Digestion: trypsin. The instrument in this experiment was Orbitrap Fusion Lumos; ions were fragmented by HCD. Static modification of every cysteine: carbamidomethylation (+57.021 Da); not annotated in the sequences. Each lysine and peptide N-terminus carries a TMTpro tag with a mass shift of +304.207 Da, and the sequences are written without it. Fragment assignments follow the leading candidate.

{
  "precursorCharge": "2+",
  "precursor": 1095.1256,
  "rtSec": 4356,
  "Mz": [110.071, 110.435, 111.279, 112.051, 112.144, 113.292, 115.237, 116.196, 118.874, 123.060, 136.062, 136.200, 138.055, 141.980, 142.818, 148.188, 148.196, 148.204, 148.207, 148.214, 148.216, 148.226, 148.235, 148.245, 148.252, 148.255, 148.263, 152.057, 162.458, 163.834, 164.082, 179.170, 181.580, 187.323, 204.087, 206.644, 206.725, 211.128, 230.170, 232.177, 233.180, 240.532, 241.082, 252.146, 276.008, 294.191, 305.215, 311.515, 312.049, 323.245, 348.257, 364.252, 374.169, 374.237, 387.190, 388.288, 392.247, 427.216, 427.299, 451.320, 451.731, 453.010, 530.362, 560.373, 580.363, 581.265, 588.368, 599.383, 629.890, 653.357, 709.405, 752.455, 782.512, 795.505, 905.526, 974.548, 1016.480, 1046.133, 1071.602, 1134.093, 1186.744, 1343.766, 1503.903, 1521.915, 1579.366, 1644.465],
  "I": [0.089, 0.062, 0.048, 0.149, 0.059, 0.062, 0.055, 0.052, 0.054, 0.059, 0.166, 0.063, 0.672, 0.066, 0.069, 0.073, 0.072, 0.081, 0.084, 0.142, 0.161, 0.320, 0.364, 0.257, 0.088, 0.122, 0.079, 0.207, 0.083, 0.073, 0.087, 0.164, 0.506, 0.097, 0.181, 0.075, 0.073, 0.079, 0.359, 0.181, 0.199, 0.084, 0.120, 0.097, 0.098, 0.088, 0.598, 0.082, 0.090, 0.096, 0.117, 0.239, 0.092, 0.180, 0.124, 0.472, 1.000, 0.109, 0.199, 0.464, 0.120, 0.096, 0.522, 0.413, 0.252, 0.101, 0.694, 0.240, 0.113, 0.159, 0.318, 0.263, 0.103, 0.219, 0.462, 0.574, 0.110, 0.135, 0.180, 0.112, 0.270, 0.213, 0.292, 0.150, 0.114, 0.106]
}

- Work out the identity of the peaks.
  {"y1": 451.320, "y2": 580.363, "y3": 709.405, "y5": 905.526, "b1": 392.247, "b3": 588.368, "y6-98": 974.548, "y8-98": 1503.903, "y8-98(2+)": 752.455, "b6-98": 1186.744, "a1": 364.252, "a3": 560.373, "precursor-98(2+)": 1046.133, "whole tag": 305.215}

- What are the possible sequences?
  #1 SPVPKS[Phospho]PVEEK | very strong, 99%

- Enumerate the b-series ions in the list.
  b1 and b3.

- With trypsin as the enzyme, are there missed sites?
  1, after K5.